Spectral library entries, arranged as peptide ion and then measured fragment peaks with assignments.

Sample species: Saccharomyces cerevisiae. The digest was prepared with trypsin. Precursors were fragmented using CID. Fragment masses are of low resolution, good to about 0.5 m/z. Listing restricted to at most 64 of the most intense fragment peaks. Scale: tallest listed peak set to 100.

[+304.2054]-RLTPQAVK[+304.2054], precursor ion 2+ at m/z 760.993
1070.54 = 100 b7, 451.20 = 93 y1, 1364.78 = 77, 1365.86 = 71, 1360.78 = 68
737.85 = 55, 1359.78 = 49, 738.87 = 46, 1366.72 = 46, 1363.71 = 45
752.03 = 34 prec-H2O²⁺, 1361.81 = 32, 703.40 = 30, 818.47 = 27, 1362.73 = 27
1291.64 = 24, 846.54 = 23 y5, 1042.63 = 20 y7-H2O or a7, 1060.52 = 17 y7, 566.25 = 16
675.71 = 12, 947.55 = 11 y6, 955.40 = 11, 621.15 = 11 y3, 719.36 = 11
674.91 = 10, 1088.63 = 9, 1071.69 = 9 b7 iso1, 550.20 = 9 y2, 595.51 = 9
461.08 = 9 b1, 730.47 = 9, 739.99 = 9, 971.14 = 8, 673.21 = 8
1288.68 = 8, 519.27 = 7, 1348.67 = 7, 1216.76 = 6, 790.41 = 6
674.09 = 6, 450.19 = 6, 900.54 = 6 b5, 406.14 = 6, 1069.54 = 6
873.47 = 6, 658.16 = 5 b3-NH3, 802.16 = 5, 683.06 = 5, 702.12 = 5
984.34 = 5, 1115.53 = 5, 1347.83 = 5, 646.30 = 5, 1072.48 = 5
574.49 = 4 b2, 1345.72 = 4, 1393.89 = 4, 1116.24 = 4, 1289.60 = 4
943.48 = 4 a6, 1343.32 = 4, 956.50 = 4, 486.24 = 4
Probability: 95%

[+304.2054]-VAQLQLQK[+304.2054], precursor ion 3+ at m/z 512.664
479.32 = 100 b6²⁺, 579.24 = 40 y2, 422.76 = 37 b5²⁺, 451.20 = 37 y1, 346.69 = 25 y3²⁺
543.35 = 21 b7²⁺, 844.42 = 18 b5, 358.68 = 17 b4²⁺, 603.30 = 13 b3, 692.31 = 11 y3
290.10 = 10 y2²⁺, 716.38 = 7 b4, 410.81 = 7 y4²⁺, 281.31 = 6, 242.04 = 6
506.57 = 6 prec-H2O³⁺, 957.49 = 5 b6, 467.48 = 4 y5²⁺, 845.68 = 4, 452.16 = 4 y1 iso1
580.35 = 4 y2 iso1, 450.17 = 3, 402.18 = 3, 338.07 = 3, 422.15 = 3
690.35 = 2, 562.24 = 2 y2-NH3, 470.67 = 2, 693.13 = 2 y3 iso1, 367.14 = 2
478.35 = 2, 501.41 = 2, 958.48 = 2 b6 iso1, 359.41 = 2, 578.08 = 2
688.56 = 2, 347.35 = 2, 604.34 = 2 b3 iso1, 687.45 = 2, 475.20 = 1
370.15 = 1, 486.82 = 1, 458.82 = 1, 843.33 = 1, 691.32 = 1
423.91 = 1, 689.43 = 1, 357.97 = 1, 465.32 = 1, 404.24 = 1
500.73 = 1, 675.21 = 1, 456.81 = 1, 534.81 = 1, 346.03 = 1
Probability: 99%